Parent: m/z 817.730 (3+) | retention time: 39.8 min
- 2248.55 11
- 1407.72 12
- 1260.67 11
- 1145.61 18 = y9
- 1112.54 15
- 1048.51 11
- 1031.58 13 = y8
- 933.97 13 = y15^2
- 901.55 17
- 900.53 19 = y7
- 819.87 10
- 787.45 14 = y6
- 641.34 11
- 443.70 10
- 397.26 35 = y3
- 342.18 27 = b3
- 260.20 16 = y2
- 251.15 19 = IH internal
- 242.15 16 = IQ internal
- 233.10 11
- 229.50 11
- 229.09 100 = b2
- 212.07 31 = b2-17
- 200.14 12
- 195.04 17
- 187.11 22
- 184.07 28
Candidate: NNIQDDTYDLNNMLNYIHIK
ID confidence: probable, 90%
Mods: none | Calculated mass: 2450.1536 Da | Matched intensity: 60% | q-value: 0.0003 | Residues the ladder does not order: Q4-D5, D6-N11, N15-I17, I19-K20

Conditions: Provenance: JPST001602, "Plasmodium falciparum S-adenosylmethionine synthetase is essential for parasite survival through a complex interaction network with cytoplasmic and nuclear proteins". The sample: organism: Plasmodium falciparum; strain: NF54; extract: streptavidin pull-down of biotinylated proteins; method: nanoLC-MS/MS Orbitrap Exploris 480 DDA positive mode. Proteins were digested with trypsin. Fragmentation mode: HCD.